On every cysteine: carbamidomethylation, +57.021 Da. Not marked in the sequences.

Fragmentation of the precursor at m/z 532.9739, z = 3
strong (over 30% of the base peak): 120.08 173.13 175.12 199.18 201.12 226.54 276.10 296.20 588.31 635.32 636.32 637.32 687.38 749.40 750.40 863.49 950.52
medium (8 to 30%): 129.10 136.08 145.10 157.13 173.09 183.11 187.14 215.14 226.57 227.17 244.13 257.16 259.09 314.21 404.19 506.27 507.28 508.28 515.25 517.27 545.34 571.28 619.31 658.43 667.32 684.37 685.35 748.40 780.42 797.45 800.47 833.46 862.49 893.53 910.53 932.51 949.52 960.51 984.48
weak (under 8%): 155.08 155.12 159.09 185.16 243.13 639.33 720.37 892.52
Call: GKDNGVLLLVAINDR
Match confidence: confident
Next best: none
Modifications: none
Elemental formula: C69H121N21O22
Error: +0.2 ppm
Explained intensity: 16%
Bond coverage: 8 of 14
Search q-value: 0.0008
Taxon: Fervidobacterium pennivorans
Order taken from the database: G1-V6, N13-D14
Interpreted peaks: 175.12 [y1], 588.31 [y5], 687.38 [y6], 797.45 [b8], 517.27 [y4], 684.37 [b7], 800.47 [y7], 404.19 [y3], 910.53 [b9], 571.28 [b6], 892.52 [b9-H2O]

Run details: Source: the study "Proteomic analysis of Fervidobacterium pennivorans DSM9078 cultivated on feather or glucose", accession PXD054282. The biological source of the sample is Fervidobacterium pennivorans DSM 9078. Conditions of this sample: strain: DSM 9078; genome: CP003260. Proteins were subjected to digestion with trypsin. Note that the instrument was Orbitrap Exploris 480.